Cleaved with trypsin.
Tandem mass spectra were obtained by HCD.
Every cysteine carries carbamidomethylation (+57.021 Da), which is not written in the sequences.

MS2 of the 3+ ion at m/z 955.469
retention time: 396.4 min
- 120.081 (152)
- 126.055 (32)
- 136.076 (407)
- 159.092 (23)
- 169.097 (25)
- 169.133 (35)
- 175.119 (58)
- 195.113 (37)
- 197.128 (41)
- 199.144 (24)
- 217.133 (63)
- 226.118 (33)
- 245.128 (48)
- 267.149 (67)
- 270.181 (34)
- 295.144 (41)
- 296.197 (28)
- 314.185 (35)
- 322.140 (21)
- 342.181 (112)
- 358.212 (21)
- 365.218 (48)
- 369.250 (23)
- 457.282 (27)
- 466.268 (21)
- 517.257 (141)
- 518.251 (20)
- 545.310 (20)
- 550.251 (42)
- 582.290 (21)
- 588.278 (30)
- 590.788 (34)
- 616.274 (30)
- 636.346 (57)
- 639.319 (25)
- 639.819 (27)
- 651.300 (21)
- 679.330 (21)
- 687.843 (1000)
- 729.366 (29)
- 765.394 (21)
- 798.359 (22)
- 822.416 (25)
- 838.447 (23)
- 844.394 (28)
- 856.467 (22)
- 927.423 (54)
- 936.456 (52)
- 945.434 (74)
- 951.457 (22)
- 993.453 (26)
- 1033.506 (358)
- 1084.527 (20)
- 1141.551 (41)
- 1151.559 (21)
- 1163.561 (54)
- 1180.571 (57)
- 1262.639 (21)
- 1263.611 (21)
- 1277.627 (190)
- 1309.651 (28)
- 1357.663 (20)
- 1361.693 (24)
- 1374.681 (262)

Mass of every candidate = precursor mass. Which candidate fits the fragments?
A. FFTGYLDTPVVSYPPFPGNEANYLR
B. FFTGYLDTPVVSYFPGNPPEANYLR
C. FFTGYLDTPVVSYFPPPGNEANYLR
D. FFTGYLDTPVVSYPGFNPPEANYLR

Choice A (FFTGYLDTPVVSYPPFPGNEANYLR). b and y ions that find a matching peak: 18 for A, 11 for B, 14 for C and 13 for D.

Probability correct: 99%
Fragment matches:
imm(F) 120.081
imm(Y) 136.076
PV-CO internal 169.133
y1 175.119
PP internal 195.113
PV internal 197.128
VV internal 199.144
PF-CO internal 217.133
PF internal 245.128
a2 267.149
b2 295.144
PVV internal 296.197
TGY internal 322.140
PPF internal 342.181
y9²⁺ 517.257
a5 588.278
y10²⁺ 590.788
b5 616.274
y5 636.346
y11²⁺ 639.319
y11²⁺ 13C 639.819
y12-NH3²⁺ 679.330
y12²⁺ 687.843
b6 729.366
y6 765.394
b7 844.394
b8-H2O 927.423
y8 936.456
b8 945.434
y9 1033.506
b10 1141.551
y10-NH3 1163.561
y10 1180.571
y11 1277.627
b12-H2O 1309.651
y12-NH3 1357.663
y12 1374.681